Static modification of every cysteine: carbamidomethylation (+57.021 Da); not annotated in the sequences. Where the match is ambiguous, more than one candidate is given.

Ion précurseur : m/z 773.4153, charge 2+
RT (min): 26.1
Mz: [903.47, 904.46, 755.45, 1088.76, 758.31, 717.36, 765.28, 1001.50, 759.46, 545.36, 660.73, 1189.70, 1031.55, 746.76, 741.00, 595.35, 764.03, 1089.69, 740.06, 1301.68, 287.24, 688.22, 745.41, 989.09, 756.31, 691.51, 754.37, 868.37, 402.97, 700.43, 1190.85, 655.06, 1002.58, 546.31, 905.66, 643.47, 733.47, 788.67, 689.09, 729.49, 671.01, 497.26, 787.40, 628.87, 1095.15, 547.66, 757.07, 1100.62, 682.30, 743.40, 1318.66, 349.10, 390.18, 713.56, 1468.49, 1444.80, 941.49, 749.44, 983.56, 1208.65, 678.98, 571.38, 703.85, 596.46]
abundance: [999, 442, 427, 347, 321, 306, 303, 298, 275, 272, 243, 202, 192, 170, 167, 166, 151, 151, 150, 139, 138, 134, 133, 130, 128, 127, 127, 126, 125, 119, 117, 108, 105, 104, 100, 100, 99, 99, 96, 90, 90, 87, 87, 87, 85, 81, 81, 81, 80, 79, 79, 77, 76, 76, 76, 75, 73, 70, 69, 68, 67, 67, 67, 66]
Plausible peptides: {"INETGKGSVDVSLAR": 0.99}
PTMs: none; Chemical formula: C64H112N20O24; Theoretical neutral mass: 1544.8158 Da; Matched intensity: 52%; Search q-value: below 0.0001; Neutral mass: 1544.816 Da; Order not shown by the fragments: V9-D10, S12-R15
Matched peaks: y5 = 545.36, y7 +VD = 759.46, y9 +GS = 903.47, y10 +K = 1031.55, y11 +G = 1088.76, y12 +T = 1189.70, y12++ = 595.35, y13 +E = 1318.66, y14++ +N = 717.36, b6 = 643.47, b7 +G = 700.43, b8 +S = 787.40, b10 +VD = 1001.50, b11 +V = 1100.62, y13-NH3 = 1301.68, b5-H2O = 497.26, b7-H2O = 682.30, b10-H2O = 983.56, p-NH3++ = 765.28, y5 iso1 = 546.31, y9 iso1 = 904.46, b10 iso1 = 1002.58, y11 iso1 = 1089.69, y12 iso1 = 1190.85

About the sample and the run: Sampled organism(s): Cutibacterium granulosum DSM 20700. Enzymatic digestion was performed using trypsin. Instrument: Orbitrap Fusion Lumos; fragmentation: CID. Expect fragment mass errors of up to 0.5 m/z.